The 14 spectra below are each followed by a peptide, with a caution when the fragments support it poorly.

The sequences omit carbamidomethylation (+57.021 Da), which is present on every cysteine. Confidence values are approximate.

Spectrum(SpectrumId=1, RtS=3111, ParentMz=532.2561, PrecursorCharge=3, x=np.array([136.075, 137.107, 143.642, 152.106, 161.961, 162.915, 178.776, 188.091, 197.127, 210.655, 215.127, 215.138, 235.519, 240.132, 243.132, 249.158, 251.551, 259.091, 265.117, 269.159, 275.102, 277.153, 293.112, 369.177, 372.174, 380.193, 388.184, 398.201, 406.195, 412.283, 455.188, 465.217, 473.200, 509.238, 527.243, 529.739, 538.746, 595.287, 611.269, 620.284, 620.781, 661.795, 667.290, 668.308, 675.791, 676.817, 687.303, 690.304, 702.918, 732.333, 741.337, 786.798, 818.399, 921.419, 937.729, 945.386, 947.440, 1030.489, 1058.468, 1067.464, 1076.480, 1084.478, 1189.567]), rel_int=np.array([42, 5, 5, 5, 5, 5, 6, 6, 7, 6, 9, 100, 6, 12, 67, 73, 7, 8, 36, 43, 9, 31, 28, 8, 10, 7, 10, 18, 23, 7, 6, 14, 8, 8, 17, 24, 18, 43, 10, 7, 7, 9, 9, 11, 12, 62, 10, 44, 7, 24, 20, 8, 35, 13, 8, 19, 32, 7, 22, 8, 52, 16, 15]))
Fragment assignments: no ion series assigned
Hits: unidentified

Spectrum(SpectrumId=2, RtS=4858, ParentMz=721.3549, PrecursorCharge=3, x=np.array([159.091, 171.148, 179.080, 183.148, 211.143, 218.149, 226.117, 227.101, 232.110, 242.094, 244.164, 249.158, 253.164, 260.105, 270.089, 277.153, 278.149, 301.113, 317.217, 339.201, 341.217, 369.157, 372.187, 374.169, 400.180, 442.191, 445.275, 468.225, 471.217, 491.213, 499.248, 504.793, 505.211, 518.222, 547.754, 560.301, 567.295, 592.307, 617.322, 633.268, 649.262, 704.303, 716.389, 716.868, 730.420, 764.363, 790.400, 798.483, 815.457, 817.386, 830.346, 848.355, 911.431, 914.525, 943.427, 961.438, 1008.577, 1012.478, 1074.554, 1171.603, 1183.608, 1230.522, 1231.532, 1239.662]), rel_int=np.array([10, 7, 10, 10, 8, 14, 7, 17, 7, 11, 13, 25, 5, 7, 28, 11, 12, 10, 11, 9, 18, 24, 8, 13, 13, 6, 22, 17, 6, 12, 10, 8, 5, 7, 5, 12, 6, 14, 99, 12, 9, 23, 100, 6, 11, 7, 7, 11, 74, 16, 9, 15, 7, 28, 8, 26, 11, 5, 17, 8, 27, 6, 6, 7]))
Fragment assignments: no ion series assigned
Hits: unassigned

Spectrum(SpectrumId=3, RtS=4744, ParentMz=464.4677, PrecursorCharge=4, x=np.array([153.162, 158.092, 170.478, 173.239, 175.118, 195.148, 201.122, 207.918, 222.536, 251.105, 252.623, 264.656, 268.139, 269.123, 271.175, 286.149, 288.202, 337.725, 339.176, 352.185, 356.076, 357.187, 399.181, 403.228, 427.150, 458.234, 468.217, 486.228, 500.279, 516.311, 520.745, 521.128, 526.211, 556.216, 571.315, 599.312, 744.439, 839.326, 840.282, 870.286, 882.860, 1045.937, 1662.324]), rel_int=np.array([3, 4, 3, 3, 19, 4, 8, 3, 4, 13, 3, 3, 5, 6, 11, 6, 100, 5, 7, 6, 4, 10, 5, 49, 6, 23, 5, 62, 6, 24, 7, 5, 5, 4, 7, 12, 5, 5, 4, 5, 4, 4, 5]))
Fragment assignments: no ion series assigned
Hits: no confident match

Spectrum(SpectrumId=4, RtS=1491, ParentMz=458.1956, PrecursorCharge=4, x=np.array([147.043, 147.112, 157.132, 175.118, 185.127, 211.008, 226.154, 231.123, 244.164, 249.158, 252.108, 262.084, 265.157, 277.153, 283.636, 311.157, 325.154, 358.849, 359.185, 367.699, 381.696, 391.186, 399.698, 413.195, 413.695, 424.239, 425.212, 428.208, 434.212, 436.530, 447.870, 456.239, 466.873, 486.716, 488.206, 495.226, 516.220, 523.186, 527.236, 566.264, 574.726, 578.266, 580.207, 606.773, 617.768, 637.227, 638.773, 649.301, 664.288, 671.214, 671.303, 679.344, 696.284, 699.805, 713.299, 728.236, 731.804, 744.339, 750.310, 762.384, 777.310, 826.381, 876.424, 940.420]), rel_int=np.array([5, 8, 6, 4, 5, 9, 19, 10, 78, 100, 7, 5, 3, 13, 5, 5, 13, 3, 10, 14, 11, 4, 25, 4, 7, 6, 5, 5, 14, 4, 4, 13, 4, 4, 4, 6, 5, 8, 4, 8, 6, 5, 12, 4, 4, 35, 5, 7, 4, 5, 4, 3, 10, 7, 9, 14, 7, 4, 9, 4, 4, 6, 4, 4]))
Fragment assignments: no ion series assigned
Hits: no confident match

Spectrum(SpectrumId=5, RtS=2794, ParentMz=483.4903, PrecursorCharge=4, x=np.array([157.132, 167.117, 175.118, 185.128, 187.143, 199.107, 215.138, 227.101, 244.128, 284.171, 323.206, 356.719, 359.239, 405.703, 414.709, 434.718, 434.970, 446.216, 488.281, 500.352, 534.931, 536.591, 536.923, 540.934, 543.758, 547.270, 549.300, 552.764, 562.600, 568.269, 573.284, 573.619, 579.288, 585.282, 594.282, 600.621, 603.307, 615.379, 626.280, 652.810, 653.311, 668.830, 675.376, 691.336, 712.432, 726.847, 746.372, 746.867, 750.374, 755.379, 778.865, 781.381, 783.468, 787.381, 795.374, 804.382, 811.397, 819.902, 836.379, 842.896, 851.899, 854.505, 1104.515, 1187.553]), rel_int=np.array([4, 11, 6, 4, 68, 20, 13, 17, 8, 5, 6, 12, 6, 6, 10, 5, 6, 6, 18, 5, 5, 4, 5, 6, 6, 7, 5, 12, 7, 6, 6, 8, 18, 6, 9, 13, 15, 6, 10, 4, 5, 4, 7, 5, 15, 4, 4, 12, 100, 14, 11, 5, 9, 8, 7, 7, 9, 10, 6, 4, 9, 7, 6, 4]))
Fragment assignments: no ion series assigned
Hits: no peptide assigned

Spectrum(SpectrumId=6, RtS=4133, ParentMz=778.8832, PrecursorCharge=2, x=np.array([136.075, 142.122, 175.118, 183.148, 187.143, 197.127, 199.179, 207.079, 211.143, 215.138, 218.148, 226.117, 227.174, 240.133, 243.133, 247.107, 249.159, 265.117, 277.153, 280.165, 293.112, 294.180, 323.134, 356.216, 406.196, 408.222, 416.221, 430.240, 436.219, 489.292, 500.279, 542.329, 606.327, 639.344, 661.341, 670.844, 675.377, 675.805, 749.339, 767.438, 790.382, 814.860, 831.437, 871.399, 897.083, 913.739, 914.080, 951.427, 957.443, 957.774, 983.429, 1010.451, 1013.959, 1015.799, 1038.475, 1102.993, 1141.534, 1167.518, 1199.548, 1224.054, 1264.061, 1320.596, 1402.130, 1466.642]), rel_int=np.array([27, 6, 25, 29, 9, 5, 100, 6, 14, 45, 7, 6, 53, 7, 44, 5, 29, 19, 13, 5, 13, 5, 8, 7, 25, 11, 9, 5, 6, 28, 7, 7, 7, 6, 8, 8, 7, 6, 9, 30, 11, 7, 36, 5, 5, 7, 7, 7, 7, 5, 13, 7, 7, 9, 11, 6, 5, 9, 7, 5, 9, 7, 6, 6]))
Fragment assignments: no ion series assigned
Hits: none found

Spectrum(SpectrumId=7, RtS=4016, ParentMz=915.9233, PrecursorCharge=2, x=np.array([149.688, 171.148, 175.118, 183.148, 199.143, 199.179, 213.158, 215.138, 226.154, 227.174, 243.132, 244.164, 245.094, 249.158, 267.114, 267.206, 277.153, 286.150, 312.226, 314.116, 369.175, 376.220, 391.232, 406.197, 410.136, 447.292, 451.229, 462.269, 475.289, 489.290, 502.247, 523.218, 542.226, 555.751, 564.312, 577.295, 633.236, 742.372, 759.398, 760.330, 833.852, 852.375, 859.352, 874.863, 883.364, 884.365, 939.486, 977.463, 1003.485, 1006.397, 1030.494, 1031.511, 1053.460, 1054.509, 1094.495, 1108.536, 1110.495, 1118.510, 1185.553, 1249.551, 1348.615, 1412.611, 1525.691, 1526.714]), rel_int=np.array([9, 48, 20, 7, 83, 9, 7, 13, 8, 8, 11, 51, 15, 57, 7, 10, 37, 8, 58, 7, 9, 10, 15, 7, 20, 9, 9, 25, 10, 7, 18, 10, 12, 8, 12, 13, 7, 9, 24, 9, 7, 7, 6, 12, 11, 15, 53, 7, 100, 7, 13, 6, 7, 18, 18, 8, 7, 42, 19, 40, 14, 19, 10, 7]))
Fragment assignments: no ion series assigned
Hits: not identified

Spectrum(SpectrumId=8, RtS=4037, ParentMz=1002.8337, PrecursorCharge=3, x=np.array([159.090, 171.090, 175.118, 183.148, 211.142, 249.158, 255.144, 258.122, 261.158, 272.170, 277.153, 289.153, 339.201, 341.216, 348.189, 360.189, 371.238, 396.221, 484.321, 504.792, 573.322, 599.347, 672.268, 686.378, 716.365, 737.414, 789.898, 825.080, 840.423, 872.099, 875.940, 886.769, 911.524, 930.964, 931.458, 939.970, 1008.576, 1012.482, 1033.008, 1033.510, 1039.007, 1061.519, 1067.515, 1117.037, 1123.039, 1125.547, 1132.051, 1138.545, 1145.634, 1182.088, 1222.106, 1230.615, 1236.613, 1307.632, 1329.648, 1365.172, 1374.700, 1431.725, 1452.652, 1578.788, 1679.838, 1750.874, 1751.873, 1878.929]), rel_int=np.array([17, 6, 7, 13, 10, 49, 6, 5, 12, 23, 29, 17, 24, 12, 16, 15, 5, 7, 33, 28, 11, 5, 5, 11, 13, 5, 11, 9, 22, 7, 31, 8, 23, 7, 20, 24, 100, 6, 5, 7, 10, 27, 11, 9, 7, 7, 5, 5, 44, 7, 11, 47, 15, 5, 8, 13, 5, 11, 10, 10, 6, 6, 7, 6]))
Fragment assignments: no ion series assigned
Hits: unassigned

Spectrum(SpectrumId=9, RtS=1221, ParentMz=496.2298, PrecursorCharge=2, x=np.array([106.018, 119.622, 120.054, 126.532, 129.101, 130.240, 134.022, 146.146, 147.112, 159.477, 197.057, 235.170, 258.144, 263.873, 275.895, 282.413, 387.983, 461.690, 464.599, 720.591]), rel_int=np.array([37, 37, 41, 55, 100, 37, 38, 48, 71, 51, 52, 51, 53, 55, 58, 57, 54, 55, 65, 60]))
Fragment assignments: no ion series assigned
Hits: no reliable match

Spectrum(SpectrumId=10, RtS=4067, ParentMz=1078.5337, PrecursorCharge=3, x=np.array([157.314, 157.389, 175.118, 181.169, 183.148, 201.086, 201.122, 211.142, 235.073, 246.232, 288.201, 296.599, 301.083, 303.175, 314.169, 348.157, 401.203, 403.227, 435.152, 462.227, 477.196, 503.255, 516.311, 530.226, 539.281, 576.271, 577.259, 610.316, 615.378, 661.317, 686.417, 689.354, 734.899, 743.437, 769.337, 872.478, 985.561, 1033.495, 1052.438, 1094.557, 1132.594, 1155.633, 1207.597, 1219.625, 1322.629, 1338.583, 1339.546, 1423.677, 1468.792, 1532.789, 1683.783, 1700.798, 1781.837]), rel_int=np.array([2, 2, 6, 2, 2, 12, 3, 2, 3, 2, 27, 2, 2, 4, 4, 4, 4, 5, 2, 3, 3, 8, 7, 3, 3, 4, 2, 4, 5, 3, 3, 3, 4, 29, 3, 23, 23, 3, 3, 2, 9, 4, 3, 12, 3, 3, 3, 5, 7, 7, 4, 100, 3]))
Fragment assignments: no ion series assigned
Hits: unknown

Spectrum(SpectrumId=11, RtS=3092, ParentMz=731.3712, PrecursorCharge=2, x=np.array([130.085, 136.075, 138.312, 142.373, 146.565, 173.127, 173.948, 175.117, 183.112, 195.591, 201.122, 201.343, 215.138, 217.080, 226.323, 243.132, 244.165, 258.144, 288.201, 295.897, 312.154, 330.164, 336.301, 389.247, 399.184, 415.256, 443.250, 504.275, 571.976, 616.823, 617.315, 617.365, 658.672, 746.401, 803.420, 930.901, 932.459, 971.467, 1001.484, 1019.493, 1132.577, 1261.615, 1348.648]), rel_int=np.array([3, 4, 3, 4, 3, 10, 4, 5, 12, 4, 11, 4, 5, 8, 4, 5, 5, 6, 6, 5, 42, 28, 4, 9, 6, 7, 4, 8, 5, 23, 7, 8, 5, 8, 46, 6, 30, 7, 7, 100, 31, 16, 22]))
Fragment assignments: no ion series assigned
Hits: unassigned

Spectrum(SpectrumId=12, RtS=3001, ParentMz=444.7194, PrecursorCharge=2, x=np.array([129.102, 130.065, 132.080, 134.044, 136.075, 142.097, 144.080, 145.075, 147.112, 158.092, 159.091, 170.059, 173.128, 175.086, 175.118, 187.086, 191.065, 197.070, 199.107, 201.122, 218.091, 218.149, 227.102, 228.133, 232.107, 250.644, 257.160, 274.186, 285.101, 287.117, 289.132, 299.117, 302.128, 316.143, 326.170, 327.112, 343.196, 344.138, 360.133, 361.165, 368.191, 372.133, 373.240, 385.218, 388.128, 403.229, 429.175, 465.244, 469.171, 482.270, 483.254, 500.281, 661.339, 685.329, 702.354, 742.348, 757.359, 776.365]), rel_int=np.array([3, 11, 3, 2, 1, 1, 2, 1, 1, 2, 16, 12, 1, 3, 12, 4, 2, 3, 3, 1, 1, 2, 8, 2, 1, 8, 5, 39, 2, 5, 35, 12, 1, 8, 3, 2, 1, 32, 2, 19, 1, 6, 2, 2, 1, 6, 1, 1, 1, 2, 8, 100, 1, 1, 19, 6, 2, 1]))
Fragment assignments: no ion series assigned
Hits: none found

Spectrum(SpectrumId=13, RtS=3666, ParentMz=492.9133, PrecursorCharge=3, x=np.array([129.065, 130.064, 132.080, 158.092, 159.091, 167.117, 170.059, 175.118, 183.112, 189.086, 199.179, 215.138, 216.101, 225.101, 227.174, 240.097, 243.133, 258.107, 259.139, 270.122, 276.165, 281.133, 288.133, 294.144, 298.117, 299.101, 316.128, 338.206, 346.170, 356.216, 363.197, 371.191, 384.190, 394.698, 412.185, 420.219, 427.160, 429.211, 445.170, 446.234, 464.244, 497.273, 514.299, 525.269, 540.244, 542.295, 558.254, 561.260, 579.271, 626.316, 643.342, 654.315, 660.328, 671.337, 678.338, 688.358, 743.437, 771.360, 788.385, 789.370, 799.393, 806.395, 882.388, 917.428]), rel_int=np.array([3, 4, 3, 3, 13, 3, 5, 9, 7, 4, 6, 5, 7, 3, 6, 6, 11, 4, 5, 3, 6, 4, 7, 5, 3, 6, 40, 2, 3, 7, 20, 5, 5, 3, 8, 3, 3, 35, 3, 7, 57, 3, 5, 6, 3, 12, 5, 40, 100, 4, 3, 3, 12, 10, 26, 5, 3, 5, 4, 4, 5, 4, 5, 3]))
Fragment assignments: no ion series assigned
Hits: no peptide assigned

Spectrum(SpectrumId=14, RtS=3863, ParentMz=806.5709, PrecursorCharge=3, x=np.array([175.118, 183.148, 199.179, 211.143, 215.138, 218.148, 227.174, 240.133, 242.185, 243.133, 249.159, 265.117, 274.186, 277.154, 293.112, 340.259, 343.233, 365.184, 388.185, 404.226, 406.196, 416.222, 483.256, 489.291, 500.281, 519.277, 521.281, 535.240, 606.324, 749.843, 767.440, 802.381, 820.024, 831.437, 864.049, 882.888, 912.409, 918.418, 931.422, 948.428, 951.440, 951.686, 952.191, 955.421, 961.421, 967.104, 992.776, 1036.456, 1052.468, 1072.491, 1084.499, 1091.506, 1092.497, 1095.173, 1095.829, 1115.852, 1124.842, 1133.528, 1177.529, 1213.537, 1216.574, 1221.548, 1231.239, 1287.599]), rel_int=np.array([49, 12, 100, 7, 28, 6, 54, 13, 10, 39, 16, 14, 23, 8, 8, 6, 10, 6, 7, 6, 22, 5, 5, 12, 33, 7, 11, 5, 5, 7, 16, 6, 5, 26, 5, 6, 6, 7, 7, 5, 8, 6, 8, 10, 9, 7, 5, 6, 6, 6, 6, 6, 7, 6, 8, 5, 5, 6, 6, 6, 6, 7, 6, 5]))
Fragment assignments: no ion series assigned
Hits: none found

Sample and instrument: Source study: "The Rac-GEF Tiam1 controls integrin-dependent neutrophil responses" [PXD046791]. Species sampled: Mus musculus. The study asks how the Rac-GEF Tiam1 controls neutrophil adhesion, migration and effector responses. Proteins binding nucleotide-free GST-Rac1-G15A were pulled down from fMLP-stimulated wild type and Tiam1 knockout mouse neutrophils and identified by mass spectrometry. Sample details: material: neutrophils; treatment: fMLP; bait GST-Rac1-G15A; extract: GST-Rac1-G15A pull-down, high-pH reversed-phase fractions. Proteolysis: trypsin. Acquisition details: instrument Orbitrap Fusion Lumos, fragmentation HCD.